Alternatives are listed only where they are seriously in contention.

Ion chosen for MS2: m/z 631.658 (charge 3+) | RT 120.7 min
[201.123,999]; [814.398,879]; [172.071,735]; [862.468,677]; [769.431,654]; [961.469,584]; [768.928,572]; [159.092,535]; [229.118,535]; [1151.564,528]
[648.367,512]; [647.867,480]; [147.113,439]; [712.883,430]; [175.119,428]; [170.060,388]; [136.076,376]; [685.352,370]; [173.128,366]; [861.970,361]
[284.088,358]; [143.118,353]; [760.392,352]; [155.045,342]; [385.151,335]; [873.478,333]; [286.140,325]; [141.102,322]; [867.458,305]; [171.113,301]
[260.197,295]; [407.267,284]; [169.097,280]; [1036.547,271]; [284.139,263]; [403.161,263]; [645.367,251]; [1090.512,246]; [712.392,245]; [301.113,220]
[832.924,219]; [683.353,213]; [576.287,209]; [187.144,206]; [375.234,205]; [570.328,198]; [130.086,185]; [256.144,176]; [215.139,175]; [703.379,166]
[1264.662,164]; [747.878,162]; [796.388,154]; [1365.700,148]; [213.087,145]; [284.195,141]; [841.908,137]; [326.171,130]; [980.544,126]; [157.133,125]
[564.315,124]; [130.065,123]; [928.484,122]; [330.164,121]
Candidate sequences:
1. VEGLETLDYLDNLKDR [99%]
Modified residues: none; Molecular formula: C82H133N21O30
Ion assignments:
  136.076 imm(Y)
  175.119 y_1
  201.123 a_2
  229.118 b_2
  286.140 b_3
  330.164 internal-TLD
  576.287 y_9++
  645.367 y_5
  683.353 y_11++
  747.878 y_12++
  760.392 y_6
  832.924 y_14++
  873.478 y_7
  1036.547 y_8
  1151.564 y_9
  1264.662 y_10
  1365.700 y_11

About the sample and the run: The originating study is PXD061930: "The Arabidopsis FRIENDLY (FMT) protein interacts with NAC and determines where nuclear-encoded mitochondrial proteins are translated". Source organism: Arabidopsis thaliana. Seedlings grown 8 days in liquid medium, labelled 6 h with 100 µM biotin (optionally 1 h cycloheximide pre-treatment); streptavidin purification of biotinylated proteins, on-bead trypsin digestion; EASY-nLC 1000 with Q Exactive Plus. Recorded for this sample: material: seedlings; time: 8 days growth, 6 h biotin labelling; medium: liquid medium; extract: streptavidin-purified biotinylated proteins, on-bead trypsin digest. Protein digestion was performed with trypsin. Acquisition instrument: Q Exactive Plus.